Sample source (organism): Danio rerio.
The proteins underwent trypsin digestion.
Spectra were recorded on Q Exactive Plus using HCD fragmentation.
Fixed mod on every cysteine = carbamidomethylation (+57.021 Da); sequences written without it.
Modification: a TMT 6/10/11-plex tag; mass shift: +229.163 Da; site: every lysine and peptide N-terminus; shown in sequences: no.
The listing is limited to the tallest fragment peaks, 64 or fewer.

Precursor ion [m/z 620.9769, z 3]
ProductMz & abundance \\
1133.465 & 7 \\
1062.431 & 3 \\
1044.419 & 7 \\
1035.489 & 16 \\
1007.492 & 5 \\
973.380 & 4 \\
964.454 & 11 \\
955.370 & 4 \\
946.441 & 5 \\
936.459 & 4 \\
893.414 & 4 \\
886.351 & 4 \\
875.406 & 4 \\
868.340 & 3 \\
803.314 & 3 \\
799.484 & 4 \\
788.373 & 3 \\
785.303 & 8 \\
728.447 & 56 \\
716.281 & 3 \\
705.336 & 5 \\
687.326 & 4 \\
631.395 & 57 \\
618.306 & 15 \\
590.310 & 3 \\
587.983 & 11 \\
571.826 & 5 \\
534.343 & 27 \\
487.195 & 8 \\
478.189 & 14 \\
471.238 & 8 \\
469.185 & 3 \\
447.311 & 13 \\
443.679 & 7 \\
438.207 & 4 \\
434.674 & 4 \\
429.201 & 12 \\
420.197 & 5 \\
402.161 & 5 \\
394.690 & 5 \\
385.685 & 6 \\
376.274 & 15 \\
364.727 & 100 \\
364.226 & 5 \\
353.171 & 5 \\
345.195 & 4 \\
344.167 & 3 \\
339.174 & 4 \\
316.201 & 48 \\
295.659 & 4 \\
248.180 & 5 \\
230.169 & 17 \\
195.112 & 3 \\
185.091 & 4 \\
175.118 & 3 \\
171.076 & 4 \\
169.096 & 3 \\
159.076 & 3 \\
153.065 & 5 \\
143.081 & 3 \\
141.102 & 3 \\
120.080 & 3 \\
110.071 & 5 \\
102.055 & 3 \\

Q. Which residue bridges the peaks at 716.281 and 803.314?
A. The gap comes to 87.033. The residue that fits is serine (S), residue mass 87.032.

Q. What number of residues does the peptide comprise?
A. It contains 14 residues.

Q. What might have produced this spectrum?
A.
1. DGS(+79.97)FSTSAAPPSAK (very high, 99%)

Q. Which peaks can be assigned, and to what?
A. 376.274 = y1 | 447.311 = y2 | 534.343 = y3 | 631.395 = y4 | 316.201 = y4++ | 728.447 = y5 | 364.727 = y5++ | 799.484 = y6 | 345.195 = b1 | 716.281 = b4 | 803.314 = b5 | 1062.431 = b8 | 1133.465 = b9 | 471.238 = b3-H3PO4 | 618.306 = b4-H3PO4 | 705.336 = b5-H3PO4 | 785.303 = b5-H2O | 886.351 = b6-H2O | 893.414 = b7-H3PO4 | 973.380 = b7-H2O | 964.454 = b8-H3PO4 | 1044.419 = b8-H2O | 1035.489 = b9-H3PO4 | 141.102 = AP-CO internal | 143.081 = AA internal | 159.076 = SA internal | 169.096 = AP internal | 185.091 = PS internal | 195.112 = PP internal | 120.080 = imm(F) | 230.169 = cleaved tag

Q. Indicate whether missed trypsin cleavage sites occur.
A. None were missed.

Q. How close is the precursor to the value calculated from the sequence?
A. Compared with the calculated m/z (620.9763), the error amounts to +0.9 ppm.

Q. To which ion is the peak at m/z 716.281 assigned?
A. m/z 716.281 is assigned as b4, that is, the first 4 residues (DGSF), charge 1+.